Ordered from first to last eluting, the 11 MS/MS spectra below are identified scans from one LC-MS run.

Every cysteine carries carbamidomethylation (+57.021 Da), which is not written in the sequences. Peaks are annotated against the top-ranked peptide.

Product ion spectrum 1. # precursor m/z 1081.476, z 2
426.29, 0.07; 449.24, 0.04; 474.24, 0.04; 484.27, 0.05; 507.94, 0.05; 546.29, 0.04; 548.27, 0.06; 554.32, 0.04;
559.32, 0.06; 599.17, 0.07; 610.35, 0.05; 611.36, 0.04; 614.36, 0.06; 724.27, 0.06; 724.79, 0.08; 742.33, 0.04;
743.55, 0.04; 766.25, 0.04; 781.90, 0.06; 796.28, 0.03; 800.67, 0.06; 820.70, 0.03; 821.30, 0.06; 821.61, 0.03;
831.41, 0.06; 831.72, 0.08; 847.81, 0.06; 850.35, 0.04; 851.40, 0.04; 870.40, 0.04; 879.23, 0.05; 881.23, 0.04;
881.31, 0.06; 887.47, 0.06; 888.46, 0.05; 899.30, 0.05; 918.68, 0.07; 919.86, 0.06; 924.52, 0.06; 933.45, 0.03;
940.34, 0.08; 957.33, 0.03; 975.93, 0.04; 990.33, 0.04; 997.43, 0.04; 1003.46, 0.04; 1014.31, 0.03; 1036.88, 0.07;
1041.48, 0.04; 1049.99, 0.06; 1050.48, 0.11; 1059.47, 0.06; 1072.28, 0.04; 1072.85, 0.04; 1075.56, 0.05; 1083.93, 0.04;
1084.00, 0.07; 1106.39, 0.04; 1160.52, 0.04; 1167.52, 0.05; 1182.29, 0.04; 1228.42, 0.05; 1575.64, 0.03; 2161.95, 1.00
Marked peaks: precursor = 2161.95; b7 = 831.41; y6 = 742.33; y8 = 870.40; b4 = 474.24; y15 = 1575.64
Match: NVM[Oxidation]LLPM[Oxidation]GSSDDGAHSQNEK
How sure: 0.90
Other contenders: none found

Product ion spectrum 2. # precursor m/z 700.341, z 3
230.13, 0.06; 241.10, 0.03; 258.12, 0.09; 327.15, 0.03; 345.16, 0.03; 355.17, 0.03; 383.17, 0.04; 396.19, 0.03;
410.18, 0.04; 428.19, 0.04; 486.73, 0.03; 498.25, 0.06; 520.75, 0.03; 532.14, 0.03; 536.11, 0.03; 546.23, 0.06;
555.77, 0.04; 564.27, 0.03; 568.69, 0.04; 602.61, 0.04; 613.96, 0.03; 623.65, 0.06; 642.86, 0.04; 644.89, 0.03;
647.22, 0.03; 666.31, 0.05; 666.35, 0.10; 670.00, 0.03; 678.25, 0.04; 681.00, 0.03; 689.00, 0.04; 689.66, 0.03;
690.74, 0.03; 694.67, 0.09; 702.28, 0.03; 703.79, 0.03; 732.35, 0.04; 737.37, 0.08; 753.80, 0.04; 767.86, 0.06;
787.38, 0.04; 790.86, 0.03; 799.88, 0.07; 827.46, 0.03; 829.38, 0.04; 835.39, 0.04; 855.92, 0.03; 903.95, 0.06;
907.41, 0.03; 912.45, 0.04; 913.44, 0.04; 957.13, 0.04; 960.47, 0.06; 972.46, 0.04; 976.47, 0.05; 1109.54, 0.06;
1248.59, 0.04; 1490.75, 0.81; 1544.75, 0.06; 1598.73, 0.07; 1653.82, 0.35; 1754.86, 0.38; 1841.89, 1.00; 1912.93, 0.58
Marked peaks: y16 = 1841.89; y13 = 1490.75; y17 = 1912.93; y15 = 1754.86; y14 = 1653.82; y6 = 666.35; precursor-NH3^3+ = 694.67; b2 = 258.12; y13-NH3^2+ = 737.37; y10 = 1109.54; a2 = 230.13; y16-H2O^2+ = 912.45; b4-H2O = 428.19; b3 = 345.16; b3-H2O = 327.15; b8-H2O^2+ = 486.73
Match: WASTYPQRPNMTPSTHPK
How sure: 0.90
Other contenders: none found

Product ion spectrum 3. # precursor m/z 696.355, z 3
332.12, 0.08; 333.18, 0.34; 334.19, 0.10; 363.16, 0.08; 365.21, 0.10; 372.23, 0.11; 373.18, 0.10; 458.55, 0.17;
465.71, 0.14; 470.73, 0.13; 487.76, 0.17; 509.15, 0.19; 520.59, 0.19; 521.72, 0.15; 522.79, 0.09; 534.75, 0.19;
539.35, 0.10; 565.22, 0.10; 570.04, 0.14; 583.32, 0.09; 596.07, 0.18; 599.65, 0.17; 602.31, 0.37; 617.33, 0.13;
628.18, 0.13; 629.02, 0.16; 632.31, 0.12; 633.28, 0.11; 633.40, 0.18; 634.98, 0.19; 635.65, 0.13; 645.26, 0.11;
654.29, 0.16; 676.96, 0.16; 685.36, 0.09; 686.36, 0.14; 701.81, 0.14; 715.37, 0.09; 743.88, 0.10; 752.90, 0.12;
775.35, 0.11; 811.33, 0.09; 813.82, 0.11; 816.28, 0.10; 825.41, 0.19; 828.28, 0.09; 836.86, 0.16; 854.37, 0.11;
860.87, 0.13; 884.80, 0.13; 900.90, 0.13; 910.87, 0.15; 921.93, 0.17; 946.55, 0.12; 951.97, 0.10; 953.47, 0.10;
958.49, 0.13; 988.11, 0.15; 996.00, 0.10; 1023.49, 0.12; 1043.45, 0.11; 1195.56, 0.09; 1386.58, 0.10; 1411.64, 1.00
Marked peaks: y13 = 1411.64; y6 = 602.31; y3 = 333.18; y10 = 1043.45; y17^2+ = 951.97; b5 = 539.35
Match: LALQLHPDRNPDDPTAADK
How sure: 0.90
Other contenders: none found

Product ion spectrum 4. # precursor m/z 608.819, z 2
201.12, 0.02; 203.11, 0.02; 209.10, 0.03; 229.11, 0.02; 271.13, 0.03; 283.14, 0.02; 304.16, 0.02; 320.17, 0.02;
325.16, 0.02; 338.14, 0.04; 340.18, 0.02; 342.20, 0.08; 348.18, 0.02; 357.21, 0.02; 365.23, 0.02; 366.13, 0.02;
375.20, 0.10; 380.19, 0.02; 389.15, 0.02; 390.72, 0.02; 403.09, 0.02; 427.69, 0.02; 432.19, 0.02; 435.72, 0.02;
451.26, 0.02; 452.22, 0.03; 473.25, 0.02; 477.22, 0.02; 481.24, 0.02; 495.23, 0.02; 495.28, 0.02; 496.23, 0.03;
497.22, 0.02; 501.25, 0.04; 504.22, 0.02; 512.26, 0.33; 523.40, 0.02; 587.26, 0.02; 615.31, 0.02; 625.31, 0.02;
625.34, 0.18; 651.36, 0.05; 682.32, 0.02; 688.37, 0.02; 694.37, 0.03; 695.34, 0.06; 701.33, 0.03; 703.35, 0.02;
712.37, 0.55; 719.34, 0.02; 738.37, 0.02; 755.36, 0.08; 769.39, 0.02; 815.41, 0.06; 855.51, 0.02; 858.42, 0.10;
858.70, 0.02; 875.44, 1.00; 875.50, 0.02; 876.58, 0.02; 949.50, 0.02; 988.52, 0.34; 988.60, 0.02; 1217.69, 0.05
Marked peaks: y7 = 875.44; y6 = 712.37; y8 = 988.52; y4 = 512.26; y5 = 625.34; y7-NH3 = 858.42; y3 = 375.20; b3 = 342.20; y6-NH3 = 695.34; internal-HAE = 338.14; internal-HA = 209.10; y6-H2O = 694.37; b2 = 229.11; y6-NH3^2+ = 348.18; y4-NH3 = 495.23; a2 = 201.12; y2 = 304.16
Match: DLIYSIHAER
How sure: 0.99
Other contenders: none found

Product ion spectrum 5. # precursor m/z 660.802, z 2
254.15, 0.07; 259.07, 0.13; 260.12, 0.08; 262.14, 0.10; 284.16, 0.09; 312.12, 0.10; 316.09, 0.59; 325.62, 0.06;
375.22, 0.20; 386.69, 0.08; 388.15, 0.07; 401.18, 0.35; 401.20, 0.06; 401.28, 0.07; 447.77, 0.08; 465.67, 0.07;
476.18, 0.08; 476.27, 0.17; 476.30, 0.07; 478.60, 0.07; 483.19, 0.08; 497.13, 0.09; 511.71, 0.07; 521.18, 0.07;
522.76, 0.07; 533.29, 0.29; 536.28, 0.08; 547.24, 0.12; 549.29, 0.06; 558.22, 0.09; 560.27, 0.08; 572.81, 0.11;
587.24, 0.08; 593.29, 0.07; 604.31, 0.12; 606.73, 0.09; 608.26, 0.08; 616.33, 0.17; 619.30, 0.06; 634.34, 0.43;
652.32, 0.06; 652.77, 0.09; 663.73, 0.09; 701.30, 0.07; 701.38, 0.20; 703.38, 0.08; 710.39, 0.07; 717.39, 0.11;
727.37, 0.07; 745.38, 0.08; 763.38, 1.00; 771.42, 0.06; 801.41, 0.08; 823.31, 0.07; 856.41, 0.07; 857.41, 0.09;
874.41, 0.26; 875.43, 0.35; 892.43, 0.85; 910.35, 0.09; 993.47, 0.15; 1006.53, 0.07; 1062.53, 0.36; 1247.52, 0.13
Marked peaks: y7 = 763.38; y8 = 892.43; b3 = 316.09; y6 = 634.34; y10 = 1062.53; y5 = 533.29; y8-H2O = 874.41; y3 = 375.22; y4 = 476.27; y6-H2O = 616.33; b2 = 259.07; y2 = 262.14; b5 = 558.22; y7-H2O = 745.38; y10-H2O^2+ = 522.76
Match: [Gln->pyro-Glu]-QM[Oxidation]GLEETGTLDK
How sure: 0.99
Other contenders: none found

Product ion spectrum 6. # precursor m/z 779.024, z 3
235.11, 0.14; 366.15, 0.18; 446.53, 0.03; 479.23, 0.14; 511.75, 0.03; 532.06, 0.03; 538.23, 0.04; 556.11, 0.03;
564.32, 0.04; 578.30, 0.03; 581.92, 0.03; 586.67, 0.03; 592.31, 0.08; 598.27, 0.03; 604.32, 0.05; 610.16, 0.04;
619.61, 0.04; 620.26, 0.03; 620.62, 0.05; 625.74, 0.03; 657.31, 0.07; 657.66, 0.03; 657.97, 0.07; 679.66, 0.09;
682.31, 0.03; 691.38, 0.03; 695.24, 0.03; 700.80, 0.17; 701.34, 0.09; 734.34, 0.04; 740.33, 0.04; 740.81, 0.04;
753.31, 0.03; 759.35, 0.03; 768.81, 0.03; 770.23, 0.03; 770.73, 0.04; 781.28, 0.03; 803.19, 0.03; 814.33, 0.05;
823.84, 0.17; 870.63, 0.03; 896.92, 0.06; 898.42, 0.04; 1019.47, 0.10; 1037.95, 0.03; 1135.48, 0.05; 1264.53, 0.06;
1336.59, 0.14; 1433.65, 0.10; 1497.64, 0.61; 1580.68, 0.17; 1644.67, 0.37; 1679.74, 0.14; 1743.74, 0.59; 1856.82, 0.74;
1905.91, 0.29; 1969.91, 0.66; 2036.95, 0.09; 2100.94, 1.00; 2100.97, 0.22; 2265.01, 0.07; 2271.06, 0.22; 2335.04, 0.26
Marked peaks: y18 = 2100.94; y16 = 1856.82; y17 = 1969.91; y13 = 1497.64; y15 = 1743.74; y14 = 1644.67; y17-CH4SO = 1905.91; precursor = 2335.04; b3 = 366.15; y12^2+ = 700.80; y15-CH4SO = 1679.74; b2 = 235.11; b4 = 479.23; y12-CH4SO = 1336.59; y13-CH4SO = 1433.65; y18-CH4SO = 2036.95; b5 = 592.31; y17^3+ = 657.31; y14-NH3^2+ = 814.33; y4 = 538.23; y13-NH3^2+ = 740.81; a5 = 564.32; b6 = 691.38
Match: AYMLLVM[Oxidation]PHEGSSLHDM[Oxidation]ESR
How sure: 0.90
Other contenders: none found

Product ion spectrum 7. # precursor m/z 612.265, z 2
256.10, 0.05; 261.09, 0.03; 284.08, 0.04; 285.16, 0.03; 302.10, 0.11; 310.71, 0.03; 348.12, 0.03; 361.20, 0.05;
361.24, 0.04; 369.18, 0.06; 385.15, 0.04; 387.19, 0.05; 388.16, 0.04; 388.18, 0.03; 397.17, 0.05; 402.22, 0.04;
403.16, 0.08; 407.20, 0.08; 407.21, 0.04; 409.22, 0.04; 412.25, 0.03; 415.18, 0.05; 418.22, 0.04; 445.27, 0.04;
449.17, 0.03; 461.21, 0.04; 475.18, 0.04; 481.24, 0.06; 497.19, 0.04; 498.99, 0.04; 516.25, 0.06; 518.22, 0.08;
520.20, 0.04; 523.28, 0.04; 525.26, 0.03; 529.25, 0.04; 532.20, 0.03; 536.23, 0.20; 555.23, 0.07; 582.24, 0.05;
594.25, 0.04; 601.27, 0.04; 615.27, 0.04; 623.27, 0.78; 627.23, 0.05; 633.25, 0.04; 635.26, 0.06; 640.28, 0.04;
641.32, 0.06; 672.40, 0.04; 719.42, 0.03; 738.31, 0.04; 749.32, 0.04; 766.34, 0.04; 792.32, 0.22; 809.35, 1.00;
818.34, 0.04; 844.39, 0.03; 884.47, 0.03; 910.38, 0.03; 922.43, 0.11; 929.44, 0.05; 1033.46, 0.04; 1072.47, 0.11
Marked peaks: y6 = 809.35; y5 = 623.27; y6-NH3 = 792.32; y4 = 536.23; b3 = 302.10; y7 = 922.43; internal-WSE = 403.16; y4-H2O = 518.22; y3 = 407.20; internal-ELWS = 516.25; b4 = 415.18; b4-H2O = 397.17; internal-WSE-H2O = 385.15; y8-H2O = 1033.46; b3-H2O = 284.08; b5 = 601.27; internal-SEM = 348.12
Match: GDELWSEMEK
How sure: 0.99
Other contenders: none found

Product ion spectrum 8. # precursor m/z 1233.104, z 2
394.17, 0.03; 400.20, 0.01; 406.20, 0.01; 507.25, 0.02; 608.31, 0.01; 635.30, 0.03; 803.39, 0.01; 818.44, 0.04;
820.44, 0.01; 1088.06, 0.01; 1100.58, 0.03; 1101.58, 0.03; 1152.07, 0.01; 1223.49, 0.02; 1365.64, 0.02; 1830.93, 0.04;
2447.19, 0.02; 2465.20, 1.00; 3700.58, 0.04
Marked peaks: precursor = 2465.20; y7 = 818.44; y17 = 1830.93; y10 iso1 = 1101.58; b5 = 635.30; y10 = 1100.58; y3 = 394.17; b12 = 1365.64; b4 = 507.25; b7 = 803.39; y5 = 608.31; b3 = 406.20
Match: YELTQPASM[Oxidation]TVQPGQPLTISCK
How sure: 0.90
Other contenders: none found

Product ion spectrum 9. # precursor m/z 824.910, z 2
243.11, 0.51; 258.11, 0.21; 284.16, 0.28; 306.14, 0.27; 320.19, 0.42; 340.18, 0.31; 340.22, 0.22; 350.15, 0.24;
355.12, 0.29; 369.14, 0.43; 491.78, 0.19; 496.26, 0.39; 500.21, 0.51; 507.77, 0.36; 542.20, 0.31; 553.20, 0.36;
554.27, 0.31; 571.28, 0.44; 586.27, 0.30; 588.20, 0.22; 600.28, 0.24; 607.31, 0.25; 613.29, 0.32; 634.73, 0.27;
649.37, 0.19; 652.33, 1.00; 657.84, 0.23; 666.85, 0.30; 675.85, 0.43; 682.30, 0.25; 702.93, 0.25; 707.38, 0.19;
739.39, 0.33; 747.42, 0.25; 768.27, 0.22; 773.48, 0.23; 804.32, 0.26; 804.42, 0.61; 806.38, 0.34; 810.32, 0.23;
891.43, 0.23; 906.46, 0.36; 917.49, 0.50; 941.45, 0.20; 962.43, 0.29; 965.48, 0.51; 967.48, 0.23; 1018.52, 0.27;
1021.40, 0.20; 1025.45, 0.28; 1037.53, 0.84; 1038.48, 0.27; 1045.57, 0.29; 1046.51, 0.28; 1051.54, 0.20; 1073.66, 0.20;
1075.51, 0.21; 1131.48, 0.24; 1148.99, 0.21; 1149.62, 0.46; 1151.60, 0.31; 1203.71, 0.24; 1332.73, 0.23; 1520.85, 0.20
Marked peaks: y6 = 652.33; b2 = 243.11; b4 = 500.21; y9 = 965.48; y11 = 1149.62; b5 = 613.29; b3-NH3 = 355.12; y10-H2O = 1018.52
Match: NQEQLAAELGEFTAK
How sure: 0.90
Other contenders: none found

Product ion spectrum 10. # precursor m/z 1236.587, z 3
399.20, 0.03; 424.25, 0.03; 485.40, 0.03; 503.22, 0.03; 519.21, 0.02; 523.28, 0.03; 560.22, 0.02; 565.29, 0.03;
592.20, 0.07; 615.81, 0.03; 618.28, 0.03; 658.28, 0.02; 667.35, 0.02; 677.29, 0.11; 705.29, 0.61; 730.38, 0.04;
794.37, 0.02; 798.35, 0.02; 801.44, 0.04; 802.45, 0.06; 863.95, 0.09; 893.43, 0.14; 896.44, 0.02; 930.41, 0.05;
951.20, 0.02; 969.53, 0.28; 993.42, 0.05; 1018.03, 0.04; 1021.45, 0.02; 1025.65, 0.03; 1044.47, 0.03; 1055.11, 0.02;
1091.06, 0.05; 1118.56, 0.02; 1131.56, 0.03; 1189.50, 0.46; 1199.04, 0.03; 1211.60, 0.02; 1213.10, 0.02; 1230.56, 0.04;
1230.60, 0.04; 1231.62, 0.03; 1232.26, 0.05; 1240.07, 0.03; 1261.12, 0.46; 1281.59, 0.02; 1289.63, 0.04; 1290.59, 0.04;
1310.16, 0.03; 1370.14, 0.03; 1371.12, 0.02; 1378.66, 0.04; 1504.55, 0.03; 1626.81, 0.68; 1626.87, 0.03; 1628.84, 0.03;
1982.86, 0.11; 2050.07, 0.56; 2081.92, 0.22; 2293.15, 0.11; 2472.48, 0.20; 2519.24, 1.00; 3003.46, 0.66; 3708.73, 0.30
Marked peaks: y25 = 2519.24; y16 = 1626.81; y29 = 3003.46; b5 = 705.29; y20 = 2050.07; b9 = 1189.50; y10 = 969.53; b18 = 2081.92; b17 = 1982.86; a5 = 677.29; y23 = 2293.15; b4 = 592.20; b7 = 930.41; y12 = 1230.60; y8 = 801.44; y11^2+ = 565.29; y12^2+ = 615.81; y24^2+ = 1211.60; y22^2+ = 1118.56; internal-M[Oxidation]EEI = 519.21; internal-PAEVTC = 658.28
Match: WM[Oxidation]EEIPQCVPEGGEPQVVPAEVTCPAPSVANSVK
How sure: 0.90
Other contenders: none found

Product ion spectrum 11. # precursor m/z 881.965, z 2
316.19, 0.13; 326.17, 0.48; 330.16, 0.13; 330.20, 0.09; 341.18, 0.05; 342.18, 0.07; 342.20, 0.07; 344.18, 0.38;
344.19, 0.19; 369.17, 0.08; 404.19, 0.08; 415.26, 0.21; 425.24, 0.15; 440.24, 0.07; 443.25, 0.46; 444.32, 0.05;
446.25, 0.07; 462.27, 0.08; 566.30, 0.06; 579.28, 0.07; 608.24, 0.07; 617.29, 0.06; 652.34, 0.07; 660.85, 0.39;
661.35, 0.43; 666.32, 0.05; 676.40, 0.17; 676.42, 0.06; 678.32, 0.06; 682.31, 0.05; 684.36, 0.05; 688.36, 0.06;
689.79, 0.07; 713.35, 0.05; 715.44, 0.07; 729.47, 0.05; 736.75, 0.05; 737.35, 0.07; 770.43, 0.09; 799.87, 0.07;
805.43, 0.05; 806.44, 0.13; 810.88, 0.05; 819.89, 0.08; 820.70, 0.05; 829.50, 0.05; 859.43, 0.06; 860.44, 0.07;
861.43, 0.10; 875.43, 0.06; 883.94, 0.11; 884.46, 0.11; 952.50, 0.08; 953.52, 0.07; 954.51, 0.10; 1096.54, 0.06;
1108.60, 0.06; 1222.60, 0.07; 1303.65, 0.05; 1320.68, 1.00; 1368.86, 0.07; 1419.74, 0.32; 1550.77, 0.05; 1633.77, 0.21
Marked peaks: y12 = 1320.68; b3-H2O = 326.17; b4 = 443.25; y12^2+ iso1 = 661.35; y12^2+ = 660.85; y13 = 1419.74; b3 = 344.19; y6 = 676.40; b4-H2O = 425.24; a3 = 316.19; internal-VPDG = 369.17; y8 = 952.50; y4 = 462.27; y12-NH3^2+ = 652.34; y10 = 1108.60; y12-NH3 = 1303.65; y7 = 805.43
Match: LTEVPDGVFETLSSLR
How sure: 0.90
Other contenders: none found

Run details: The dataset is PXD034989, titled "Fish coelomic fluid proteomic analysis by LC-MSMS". Proteins were proteolysed with trypsin. Analysis was carried out on timsTOF Pro.